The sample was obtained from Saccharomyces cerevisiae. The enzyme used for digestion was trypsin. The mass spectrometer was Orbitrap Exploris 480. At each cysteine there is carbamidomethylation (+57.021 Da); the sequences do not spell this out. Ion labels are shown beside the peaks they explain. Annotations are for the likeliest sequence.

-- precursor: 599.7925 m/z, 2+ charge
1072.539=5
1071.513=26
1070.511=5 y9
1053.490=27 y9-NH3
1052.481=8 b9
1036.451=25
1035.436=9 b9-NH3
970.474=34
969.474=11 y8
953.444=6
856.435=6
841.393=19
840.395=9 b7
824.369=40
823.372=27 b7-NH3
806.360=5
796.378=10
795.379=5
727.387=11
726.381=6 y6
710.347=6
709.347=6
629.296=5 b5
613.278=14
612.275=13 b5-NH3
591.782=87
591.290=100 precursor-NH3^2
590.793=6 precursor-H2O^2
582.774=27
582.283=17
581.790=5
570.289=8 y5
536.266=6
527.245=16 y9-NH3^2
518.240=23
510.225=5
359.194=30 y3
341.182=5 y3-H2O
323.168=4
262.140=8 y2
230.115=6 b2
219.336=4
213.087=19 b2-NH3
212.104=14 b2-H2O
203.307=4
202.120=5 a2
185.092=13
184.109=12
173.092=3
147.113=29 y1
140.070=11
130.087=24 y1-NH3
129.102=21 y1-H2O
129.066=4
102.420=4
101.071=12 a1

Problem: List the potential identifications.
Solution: QTNERPNPDK (99%)

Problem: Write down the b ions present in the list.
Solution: b2, b5, b7 and b9.